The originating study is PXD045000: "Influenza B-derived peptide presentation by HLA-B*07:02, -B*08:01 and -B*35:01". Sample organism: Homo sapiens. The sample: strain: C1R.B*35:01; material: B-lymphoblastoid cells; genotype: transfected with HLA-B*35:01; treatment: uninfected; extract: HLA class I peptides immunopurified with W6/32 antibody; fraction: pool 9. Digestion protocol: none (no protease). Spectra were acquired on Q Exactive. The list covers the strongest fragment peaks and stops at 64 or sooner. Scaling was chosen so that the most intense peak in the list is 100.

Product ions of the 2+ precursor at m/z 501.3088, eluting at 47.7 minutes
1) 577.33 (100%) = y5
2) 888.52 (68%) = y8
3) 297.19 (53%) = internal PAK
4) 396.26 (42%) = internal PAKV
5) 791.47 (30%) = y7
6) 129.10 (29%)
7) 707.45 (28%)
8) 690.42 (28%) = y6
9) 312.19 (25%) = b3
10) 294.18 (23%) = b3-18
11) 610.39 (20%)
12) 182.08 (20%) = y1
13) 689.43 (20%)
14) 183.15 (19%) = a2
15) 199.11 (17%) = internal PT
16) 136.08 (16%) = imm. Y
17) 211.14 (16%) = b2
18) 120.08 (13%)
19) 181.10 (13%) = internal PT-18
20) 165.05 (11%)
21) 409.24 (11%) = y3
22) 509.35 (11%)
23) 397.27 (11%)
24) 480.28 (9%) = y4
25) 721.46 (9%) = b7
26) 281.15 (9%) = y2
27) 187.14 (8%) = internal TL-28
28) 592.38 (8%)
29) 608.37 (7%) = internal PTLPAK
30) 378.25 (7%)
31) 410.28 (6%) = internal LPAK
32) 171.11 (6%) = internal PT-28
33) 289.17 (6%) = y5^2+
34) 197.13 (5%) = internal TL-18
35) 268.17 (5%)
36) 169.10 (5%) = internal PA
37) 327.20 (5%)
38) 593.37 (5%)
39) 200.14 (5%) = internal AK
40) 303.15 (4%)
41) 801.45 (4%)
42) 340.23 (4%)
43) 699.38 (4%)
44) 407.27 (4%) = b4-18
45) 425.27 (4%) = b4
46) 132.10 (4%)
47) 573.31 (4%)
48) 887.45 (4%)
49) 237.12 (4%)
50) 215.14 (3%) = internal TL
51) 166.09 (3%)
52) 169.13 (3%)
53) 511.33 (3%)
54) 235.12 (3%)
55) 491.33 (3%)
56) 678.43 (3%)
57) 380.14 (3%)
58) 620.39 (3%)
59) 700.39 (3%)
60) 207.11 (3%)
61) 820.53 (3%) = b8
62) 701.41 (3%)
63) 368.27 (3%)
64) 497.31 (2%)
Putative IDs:
1) LPTLPAKVY [99%]
Modifications: none; Formula: C49H80N10O12; Monoisotopic mass: 1000.5957 Da; Error: +7.3 ppm; Share of listed intensity explained: 70%; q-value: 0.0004; Protein: Neutrophil cytosol factor 4 (NCF4, Q15080); Location: 86-94; Protein's organism: Homo sapiens; Order not fixed by the main ion series: none